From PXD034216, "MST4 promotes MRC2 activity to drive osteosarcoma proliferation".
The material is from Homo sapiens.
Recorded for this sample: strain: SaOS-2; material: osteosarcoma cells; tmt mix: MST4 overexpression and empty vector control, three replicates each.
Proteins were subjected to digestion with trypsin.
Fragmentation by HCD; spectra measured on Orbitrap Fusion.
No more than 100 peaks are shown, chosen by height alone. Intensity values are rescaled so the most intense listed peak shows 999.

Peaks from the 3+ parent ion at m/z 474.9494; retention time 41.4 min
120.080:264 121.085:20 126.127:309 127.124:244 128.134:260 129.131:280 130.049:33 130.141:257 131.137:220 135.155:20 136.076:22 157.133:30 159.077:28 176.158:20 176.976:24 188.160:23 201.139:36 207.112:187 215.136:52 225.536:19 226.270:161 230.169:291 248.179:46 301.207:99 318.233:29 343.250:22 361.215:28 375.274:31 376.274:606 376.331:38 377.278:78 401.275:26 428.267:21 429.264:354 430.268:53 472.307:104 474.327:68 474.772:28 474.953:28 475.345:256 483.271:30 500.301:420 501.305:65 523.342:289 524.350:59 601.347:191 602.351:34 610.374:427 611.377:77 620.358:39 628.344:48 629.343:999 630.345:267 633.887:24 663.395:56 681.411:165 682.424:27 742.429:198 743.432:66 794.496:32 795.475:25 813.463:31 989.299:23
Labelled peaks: 376.274 = y1 | 523.342 = y2 | 610.374 = y3 | 681.411 = y4 | 794.496 = y5 | 301.207 = b1 | 429.264 = b2 | 500.301 = b3 | 629.343 = b4 | 742.429 = b5 | 813.463 = b6 | 663.395 = y4-18 | 483.271 = b3-17 | 472.307 = a3 | 601.347 = a4 | 159.077 = internal-AS | 120.080 = F immonium | 230.169 = cleaved tag | 126.127 = tag reporter | 127.124 = tag reporter | 128.134 = tag reporter | 129.131 = tag reporter | 130.141 = tag reporter | 131.137 = tag reporter | 121.085 = F immonium 13C | 377.278 = y1 13C | 430.268 = b2 13C | 501.305 = b3 13C | 602.351 = a4 13C | 611.377 = y3 13C | 630.345 = b4 13C | 743.432 = b5 13C
Plausible peptides:
1. (tmt)-AQAELASFK(tmt), confident, 99%
Modified residues: a TMT 6/10/11-plex tag on the N-terminus and a TMT 6/10/11-plex tag on K9
Molecular formula: C59[13C]8H109N13[15N]2O18
Calculated mass: 1421.8284 Da
Precursor mass error: -1.4 ppm
Share of listed intensity explained: 82%
Cleavages seen: 8 of 8
Taxon: Homo sapiens
Stretches of unproven order: none